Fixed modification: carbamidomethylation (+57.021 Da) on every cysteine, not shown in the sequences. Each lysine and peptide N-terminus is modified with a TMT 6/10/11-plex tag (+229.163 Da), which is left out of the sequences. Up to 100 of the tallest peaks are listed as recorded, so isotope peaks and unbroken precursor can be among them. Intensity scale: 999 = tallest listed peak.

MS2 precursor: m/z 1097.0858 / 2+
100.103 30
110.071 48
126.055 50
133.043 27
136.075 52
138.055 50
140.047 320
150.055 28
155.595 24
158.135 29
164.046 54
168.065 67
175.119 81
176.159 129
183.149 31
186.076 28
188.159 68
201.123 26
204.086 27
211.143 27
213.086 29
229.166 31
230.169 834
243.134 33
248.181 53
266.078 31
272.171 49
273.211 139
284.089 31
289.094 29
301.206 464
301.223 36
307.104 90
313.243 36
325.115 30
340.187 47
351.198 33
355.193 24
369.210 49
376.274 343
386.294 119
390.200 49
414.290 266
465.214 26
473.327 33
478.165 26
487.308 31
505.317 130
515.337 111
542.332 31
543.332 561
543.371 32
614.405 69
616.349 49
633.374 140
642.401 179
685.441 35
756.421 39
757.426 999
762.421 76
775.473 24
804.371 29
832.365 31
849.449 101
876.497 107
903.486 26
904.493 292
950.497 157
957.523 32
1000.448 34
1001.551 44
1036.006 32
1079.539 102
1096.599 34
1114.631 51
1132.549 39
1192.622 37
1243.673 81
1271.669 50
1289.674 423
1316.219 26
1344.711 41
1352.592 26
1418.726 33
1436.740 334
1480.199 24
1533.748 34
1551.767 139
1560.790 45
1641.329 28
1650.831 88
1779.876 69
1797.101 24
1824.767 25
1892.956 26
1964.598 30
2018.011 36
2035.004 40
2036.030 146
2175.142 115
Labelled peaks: 376.274 y1 +K; 505.317 y2 +E; 633.374 y3 +Q; 762.421 y4 +E; 849.449 y5 +S; 950.497 y6 +T; 1079.539 y7 +E; 1192.622 y8 +L; 1289.674 y9 +P; 1436.740 y10 +F; 1551.767 y11 +D; 1650.831 y12 +V; 1779.876 y13 +E; 1892.956 y14 +I; 301.206 b1 +A; 414.290 b2 +I; 543.332 b3 +E; 642.401 b4 +V; 757.426 b5 +D; 904.493 b6 +F; 1001.551 b7 +P; 1114.631 b8 +L; 1243.673 b9 +E; 1344.711 b10 +T; 1560.790 b12 +SE; 487.308 y2-H2O; 616.349 y3-NH3; 1271.669 y9-H2O; 1418.726 y10-H2O; 1533.748 y11-H2O; 273.211 a1; 386.294 a2; 515.337 a3; 614.405 a4; 876.497 a6; 183.149 internal PL-CO; 211.143 internal PL; 243.134 internal IE; 340.187 internal PLE; 230.169 intact tag
Likeliest peptide: AIEVDFPLETSEQEK [very strong]
Mods: only the fixed ones
Precursor error: -2.2 ppm
Share of listed intensity explained: 71%
Backbone bonds with an ion: 14 of 14
Order not shown by the fragments: none

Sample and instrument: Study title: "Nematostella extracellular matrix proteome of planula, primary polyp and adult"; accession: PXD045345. The biological source of the sample is Nematostella vectensis. Recorded for this sample: material: decellularized mesoglea (extracellular matrix). Enzyme: trypsin. Run on Q Exactive.